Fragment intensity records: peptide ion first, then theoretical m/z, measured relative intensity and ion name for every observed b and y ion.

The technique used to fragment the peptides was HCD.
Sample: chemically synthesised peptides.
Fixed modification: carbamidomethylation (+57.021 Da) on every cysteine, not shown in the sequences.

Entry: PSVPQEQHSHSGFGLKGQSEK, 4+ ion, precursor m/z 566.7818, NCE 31
147.113 4 y1
185.092 14 b2
284.160 7 b3
338.685 2 y6²⁺
363.187 1 y3
500.251 2 y14³⁺
542.938 2 y15³⁺
548.267 6 y5
569.299 3 y11²⁺
628.638 3 y17³⁺
636.292 2 b12²⁺
637.828 3 y12²⁺
638.314 3 b6
660.989 100 y18³⁺
676.362 3 y6
681.344 6 y13²⁺
694.012 10 y19³⁺
723.022 5 y20³⁺
738.337 2 b14²⁺
749.873 4 y14²⁺
794.879 2 b15²⁺
813.903 1 y15²⁺
846.468 2 y8
878.424 4 y16²⁺
942.453 2 y17²⁺
990.980 6 y18²⁺
1050.558 1 y10

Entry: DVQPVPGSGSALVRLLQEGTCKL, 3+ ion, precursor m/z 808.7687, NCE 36
132.102 1 y1
215.103 19 b2
260.197 7 y2
343.161 16 b3
420.228 6 y3
440.214 5 b4
521.275 2 y4
539.282 1 b5
578.297 6 y5
707.339 4 y6
715.413 1 y12²⁺
750.932 1 y13²⁺
794.448 1 y14²⁺
822.959 3 y15²⁺
835.398 2 y7
866.475 4 y16²⁺
894.985 7 y17²⁺
943.512 100 y18²⁺
948.482 2 y8
993.046 4 y19²⁺
1041.572 22 y20²⁺
1061.566 1 y9
1217.667 2 y10
1316.735 1 y11

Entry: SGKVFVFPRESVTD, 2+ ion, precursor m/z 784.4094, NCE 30
134.045 1 y1
145.061 2 b2
235.092 11 y2
273.156 50 b3
372.224 100 b4
519.293 35 b5
574.317 1 b10²⁺
617.833 5 b11²⁺
618.361 29 b6
667.367 8 b12²⁺
706.337 4 y6
712.383 10 y12²⁺
717.891 7 b13²⁺
740.893 2 y13²⁺
765.429 12 b7
803.389 45 y7
862.482 1 b8
950.458 66 y8
1018.583 1 b9
1049.526 45 y9
1147.626 1 b10
1196.595 100 y10
1234.658 1 b11
1295.663 38 y11
1333.726 4 b12

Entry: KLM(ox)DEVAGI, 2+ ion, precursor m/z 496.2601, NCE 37
132.102 90 y1
189.123 100 y2
242.186 3 b2
260.160 9 y3
317.149 3 b5²⁺
389.222 9 b3
504.249 15 b4
633.291 38 b5
732.360 36 b6
803.397 8 b7
860.418 6 b8